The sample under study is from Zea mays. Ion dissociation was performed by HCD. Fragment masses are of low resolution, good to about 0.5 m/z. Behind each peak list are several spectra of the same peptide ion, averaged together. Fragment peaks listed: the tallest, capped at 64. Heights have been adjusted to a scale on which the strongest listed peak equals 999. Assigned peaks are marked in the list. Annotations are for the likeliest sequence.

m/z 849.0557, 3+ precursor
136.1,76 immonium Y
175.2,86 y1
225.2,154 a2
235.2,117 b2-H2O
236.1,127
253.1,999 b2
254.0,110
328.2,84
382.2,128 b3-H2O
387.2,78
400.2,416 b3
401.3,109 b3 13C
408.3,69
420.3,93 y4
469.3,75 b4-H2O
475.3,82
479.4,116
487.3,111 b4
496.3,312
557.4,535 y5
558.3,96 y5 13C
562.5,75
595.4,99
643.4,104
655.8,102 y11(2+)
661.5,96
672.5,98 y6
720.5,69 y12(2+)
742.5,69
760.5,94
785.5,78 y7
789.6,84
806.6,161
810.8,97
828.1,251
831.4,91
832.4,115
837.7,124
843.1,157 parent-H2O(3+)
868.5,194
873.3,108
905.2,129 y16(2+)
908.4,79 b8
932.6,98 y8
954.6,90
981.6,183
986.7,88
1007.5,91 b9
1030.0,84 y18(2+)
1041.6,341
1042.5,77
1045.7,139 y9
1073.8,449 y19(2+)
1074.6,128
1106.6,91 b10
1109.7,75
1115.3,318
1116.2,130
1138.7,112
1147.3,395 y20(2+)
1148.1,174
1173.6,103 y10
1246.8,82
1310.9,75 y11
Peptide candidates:
* DHFSSYGNVVEHQIM(+15.99)LDHSTGR (confident)
Mods: oxidation on M15; Molecular formula: C108H161N33O37S; Theoretical neutral mass: 2544.1452 Da; Bonds covered: 16 of 21; Stretches of unproven order: D1-H2, S5-Y6, G7-N8, S19-G21